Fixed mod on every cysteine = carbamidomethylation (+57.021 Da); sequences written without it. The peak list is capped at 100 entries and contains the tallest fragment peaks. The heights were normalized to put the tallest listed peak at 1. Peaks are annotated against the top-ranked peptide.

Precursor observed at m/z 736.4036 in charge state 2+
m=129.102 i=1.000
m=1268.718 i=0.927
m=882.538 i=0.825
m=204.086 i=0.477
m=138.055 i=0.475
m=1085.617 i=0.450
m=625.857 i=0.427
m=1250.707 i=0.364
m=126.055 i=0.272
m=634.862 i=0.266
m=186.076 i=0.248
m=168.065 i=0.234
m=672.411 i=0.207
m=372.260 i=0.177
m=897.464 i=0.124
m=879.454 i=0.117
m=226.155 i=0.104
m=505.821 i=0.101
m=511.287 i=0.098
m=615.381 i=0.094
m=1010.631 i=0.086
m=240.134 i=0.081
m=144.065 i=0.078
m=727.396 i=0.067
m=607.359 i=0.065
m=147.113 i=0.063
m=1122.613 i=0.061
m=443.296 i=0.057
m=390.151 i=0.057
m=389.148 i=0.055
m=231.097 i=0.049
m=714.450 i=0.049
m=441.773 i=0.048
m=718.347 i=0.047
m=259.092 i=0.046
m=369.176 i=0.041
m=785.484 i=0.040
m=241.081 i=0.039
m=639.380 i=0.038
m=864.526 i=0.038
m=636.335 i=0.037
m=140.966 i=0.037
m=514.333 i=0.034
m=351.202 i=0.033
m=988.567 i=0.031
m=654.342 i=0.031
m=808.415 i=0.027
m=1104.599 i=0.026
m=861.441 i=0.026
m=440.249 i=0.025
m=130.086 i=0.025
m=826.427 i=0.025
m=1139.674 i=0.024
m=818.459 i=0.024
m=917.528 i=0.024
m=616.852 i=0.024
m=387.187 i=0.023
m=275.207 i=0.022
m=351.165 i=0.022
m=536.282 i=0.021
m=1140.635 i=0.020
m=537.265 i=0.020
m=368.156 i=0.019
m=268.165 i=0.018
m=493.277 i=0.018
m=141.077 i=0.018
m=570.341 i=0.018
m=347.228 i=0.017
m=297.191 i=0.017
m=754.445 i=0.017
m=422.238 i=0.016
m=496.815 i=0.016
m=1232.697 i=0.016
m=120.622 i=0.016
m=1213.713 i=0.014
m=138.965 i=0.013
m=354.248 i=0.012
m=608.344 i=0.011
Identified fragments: {"y1+ +K": 147.113, "y2+ +K": 275.207, "y3+ +P": 372.260, "y4+ +A": 443.296, "y5+ +A": 514.333, "y6+ +T": 615.381, "y7+ +V": 714.450, "y8+ +A": 785.484, "y9+ +P": 882.538, "y9++": 441.773, "y10+ +K": 1010.631, "y10++": 505.821, "y11+ +E": 1139.674, "y11++": 570.341, "b2+ +EE": 259.092, "b3+ +K": 387.187, "b6+ +PAV": 654.342, "b8+ +TA": 826.427, "b9+ +A": 897.464, "b11+ +PK": 1122.613, "y1-H2O+": 129.102, "y1-NH3+": 130.086, "y3-H2O+": 354.248, "y9-H2O+": 864.526, "y10-H2O++": 496.815, "b2-H2O+": 241.081, "b3-H2O+": 369.176, "b5-H2O+": 537.265, "b6-H2O+": 636.335, "b8-H2O+": 808.415, "b9-H2O+": 879.454, "b11-H2O+": 1104.599, "a2+": 231.097, "oxonium HexNAc fragment": 138.055, "oxonium HexNAc fragment": 144.065, "oxonium HexNAc-2H2O": 168.065, "oxonium HexNAc-H2O": 186.076, "oxonium HexNAc": 204.086, "Y0++": 634.862, "Y0+": 1268.718, "int KP": 226.155, "int AAP": 240.134, "int PAV": 268.165, "int KPA": 297.191, "int PAVTA": 440.249, "int PAVTAA": 511.287}
Call: EEKPAVT[+203.0794]AAPKK
Certainty: good
Modifications: O-linked sugar of composition HexNAc1 on T7
Theoretical neutral mass: 1470.7930 Da
Cleavages seen: 11 of 11
Protein match: Alpha-crystallin B chain (CRYAB, P02511)
Protein positions: 164-175
Organism: Homo sapiens
Observed mass: 1470.793 Da
Order not shown by the fragments: none

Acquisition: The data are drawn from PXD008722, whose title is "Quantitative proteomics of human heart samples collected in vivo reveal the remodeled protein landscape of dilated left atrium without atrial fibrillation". The sample was sourced from Homo sapiens. Recorded for this sample: material: right atrium biopsy; clinical group: mitral valve regurgitation; fraction: 8. The protease used was trypsin. Fragmentation was carried out by HCD, with Q Exactive as the instrument.